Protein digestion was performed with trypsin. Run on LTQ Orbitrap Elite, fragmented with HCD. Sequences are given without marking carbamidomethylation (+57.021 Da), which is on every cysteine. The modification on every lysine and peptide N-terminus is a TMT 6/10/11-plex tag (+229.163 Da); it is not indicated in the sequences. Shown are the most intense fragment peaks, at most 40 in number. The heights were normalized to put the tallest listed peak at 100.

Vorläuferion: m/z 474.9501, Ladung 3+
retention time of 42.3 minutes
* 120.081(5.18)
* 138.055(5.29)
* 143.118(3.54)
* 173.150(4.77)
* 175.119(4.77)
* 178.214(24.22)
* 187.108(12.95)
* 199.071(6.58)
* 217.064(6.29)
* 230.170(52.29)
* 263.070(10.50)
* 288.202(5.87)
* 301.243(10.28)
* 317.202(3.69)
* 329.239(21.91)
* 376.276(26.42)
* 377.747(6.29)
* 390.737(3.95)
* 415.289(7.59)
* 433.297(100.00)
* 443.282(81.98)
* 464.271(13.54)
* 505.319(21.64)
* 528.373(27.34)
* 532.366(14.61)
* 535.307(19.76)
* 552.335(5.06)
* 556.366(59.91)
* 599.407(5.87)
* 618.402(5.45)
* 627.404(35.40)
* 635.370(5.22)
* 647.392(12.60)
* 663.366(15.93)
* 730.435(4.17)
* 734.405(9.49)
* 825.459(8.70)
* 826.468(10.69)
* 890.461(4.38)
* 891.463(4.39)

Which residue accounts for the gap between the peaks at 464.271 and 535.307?
It works out to 71.036, which fits alanine (A) (residue mass 71.037).

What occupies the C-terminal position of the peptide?
Lysine [K].

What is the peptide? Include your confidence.
SFAQAAIEK
Match confidence: 99%

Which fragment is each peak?
immonium F 120.081
tag ion 230.170
b1+ 317.202
y1+ 376.276
b2+ 464.271
y2+ 505.319
b3+ 535.307
y3+ 618.402
a4+ 635.370
b4+ 663.366
b5+ 734.405
Probable co-eluting peptide: VNLAM[+15.9949]DVGK (3+, m/z 474.28): y2+ 433.297, b2+ 443.282, y3+ 532.366, b3+ 556.366, b4+ 627.404, y4+ 647.392